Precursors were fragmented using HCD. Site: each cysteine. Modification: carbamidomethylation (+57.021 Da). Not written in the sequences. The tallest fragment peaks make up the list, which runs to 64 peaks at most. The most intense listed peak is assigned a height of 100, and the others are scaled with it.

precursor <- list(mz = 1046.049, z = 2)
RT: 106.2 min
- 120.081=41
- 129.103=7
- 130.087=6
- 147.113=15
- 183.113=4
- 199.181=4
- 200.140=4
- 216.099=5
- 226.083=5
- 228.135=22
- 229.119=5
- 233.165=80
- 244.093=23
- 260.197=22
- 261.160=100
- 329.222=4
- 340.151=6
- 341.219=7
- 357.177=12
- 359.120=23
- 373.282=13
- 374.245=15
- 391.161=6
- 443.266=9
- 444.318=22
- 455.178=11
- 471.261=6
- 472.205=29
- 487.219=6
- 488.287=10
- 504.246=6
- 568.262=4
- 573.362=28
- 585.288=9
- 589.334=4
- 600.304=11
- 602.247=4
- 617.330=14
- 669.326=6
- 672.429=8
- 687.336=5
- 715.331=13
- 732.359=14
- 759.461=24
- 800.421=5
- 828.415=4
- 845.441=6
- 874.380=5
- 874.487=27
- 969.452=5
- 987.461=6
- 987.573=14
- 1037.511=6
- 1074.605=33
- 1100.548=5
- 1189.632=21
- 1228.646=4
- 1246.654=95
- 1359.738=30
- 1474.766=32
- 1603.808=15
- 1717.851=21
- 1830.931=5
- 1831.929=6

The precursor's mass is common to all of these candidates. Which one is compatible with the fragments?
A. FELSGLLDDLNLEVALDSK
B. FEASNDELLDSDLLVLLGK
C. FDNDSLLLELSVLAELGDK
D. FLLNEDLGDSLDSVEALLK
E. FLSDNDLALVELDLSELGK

Answer: D
Matched fragment ions of the b and y series: 2 for A, 1 for B, 1 for C, 23 for D and 4 for E.

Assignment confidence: 0.99
Identified fragments:
- 261.160: b2
- 1246.654: y12
- 233.165: a2
- 120.081: imm F
- 1074.605: y10
- 1474.766: y14
- 1359.738: y13
- 472.205: LNED internal
- 573.362: y5
- 874.487: y8
- 759.461: y7
- 359.120: NED internal
- 244.093: NE internal
- 228.135: LN internal
- 444.318: y4
- 260.197: y2
- 1717.851: y16
- 1189.632: y11
- 374.245: b3
- 1603.808: y15
- 147.113: y1
- 732.359: b6
- 987.573: y9
- 617.330: b5
- 715.331: b6-NH3
- 373.282: y3
- 357.177: LNE internal
- 600.304: b5-NH3
- 488.287: b4
- 672.429: y6
- 129.103: y1-H2O
- 341.219: LLN internal
- 130.087: y1-NH3
- 1831.929: y17 isotope
- 845.441: b7
- 471.261: b4-NH3
- 229.119: DL internal
- 216.099: NE-CO internal
- 1830.931: y17
- 226.083: NE-H2O internal
- 1228.646: y12-H2O
- 200.140: LN-CO internal
- 828.415: b7-NH3
- 589.334: a5